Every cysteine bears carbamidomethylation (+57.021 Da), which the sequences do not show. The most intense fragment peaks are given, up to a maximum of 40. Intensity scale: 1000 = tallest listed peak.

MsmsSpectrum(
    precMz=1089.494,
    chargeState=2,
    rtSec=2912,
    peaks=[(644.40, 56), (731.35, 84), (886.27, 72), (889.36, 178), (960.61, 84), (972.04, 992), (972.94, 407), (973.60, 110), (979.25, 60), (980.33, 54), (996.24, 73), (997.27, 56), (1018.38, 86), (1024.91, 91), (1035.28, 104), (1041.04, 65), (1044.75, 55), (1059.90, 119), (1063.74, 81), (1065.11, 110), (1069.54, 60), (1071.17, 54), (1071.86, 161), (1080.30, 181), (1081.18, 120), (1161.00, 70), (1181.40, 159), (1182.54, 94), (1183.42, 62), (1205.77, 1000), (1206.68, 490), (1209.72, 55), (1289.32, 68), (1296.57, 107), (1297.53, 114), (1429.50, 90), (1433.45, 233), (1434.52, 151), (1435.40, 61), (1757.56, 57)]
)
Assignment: EEMLNQHDYESASLQEVR - confident
PTMs: none | Theoretical neutral mass: 2176.9695 Da | Explained intensity: 28% | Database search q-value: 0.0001
Peak assignments: {"y12+": 1433.45, "precursor-H2O++": 1080.30, "y8+": 889.36, "y10+": 1181.40, "y12+ iso1": 1434.52, "y11+": 1296.57, "y10+ iso1": 1182.54, "y17++": 1024.91, "b12-H2O+": 1429.50, "y9+": 1018.38, "y16++": 960.61, "y6+": 731.35, "b10+": 1289.32, "b8-H2O+": 979.25, "b15-H2O+": 1757.56, "y5+": 644.40}

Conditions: Protein cleavage by trypsin. The data were collected using CID fragmentation. Fragment masses are of low resolution, good to about 0.5 m/z.